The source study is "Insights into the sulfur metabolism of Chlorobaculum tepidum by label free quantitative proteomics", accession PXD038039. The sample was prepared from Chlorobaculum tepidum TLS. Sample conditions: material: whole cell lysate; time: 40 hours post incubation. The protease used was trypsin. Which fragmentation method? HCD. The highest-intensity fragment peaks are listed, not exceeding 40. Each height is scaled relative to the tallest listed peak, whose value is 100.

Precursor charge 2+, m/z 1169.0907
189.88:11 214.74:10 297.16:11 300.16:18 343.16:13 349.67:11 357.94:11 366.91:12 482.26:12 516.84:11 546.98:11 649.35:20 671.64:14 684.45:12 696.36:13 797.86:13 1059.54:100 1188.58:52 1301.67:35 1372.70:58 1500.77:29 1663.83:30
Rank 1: LADLNFYQAIEPAQNPMVFR, probability 90%
Modifications: none; Calculated monoisotopic mass: 2336.1623 Da; Cleavages seen: 8 of 19; Protein: Large ribosomal subunit protein uL29 (rpmC, Q8KAI0); Position in protein: 25-44; Species: Chlorobaculum tepidum; Order not shown by the fragments: L1-D3, L4-F6, P12-N15, P16-R20
Peak annotations: internal-PAQ (297.16), b3 (300.16), internal-DLN (343.16), y5 (649.35), y9 (1059.54), y10 (1188.58), y11 (1301.67), y12 (1372.70), y13 (1500.77), y14 (1663.83)